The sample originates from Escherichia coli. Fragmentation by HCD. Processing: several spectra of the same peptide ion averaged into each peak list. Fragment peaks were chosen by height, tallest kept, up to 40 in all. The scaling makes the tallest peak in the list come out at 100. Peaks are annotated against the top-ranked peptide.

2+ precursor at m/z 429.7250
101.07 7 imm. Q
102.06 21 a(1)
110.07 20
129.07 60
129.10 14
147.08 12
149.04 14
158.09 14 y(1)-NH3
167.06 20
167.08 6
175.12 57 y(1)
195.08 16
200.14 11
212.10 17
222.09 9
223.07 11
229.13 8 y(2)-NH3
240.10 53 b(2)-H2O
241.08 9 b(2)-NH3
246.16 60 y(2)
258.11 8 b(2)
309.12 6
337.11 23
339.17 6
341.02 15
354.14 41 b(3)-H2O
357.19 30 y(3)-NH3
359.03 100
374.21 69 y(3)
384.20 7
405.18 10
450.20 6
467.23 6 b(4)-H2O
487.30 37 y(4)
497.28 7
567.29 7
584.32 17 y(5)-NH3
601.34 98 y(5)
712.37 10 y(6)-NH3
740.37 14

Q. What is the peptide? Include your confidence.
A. EQNLQAR
Estimated confidence: 0.99